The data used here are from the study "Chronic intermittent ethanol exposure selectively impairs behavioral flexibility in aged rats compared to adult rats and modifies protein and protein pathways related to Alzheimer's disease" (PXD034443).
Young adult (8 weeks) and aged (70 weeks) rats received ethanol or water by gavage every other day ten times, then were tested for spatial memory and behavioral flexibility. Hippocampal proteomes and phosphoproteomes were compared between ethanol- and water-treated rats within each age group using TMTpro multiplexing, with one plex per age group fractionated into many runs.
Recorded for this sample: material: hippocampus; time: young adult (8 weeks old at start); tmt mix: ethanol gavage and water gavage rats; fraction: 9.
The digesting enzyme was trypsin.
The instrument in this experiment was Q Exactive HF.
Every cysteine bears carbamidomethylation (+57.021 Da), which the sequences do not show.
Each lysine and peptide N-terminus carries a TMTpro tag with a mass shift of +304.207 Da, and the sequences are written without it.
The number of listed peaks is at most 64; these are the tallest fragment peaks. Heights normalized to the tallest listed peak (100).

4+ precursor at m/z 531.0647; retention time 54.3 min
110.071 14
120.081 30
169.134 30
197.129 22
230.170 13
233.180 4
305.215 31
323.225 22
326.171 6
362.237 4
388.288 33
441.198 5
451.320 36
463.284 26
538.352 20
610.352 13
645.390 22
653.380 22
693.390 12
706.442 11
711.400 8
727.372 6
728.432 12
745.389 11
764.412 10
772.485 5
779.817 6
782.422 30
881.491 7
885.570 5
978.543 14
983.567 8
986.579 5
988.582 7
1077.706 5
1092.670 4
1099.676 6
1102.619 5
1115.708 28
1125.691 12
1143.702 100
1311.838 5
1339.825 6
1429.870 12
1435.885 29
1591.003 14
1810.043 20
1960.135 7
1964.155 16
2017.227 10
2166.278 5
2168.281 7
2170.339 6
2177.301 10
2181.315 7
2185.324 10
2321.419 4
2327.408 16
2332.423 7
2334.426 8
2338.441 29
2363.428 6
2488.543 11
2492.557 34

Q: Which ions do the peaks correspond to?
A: 451.320 = y1 +K, 538.352 = y2 +S, 653.380 = y3 +D, 782.422 = y4 +E, 881.491 = y5 +V, 978.543 = y6 +P, 362.237 = b1 +G, 463.284 = b2 +T, 610.352 = b3 +F, 711.400 = b4 +T, 1143.702 = b5 +K, 1339.825 = b7 +PV, 764.412 = y4-H2O, 693.390 = b4-H2O, 1125.691 = b5-H2O, 1115.708 = a5, 326.171 = int(PVE), 441.198 = int(PVED), 120.081 = immonium F, 305.215 = intact tag

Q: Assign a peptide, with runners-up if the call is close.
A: {"GTFTKPVEDSK": 0.99}

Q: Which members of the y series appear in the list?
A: y1, y2, y3, y4, y5 and y6.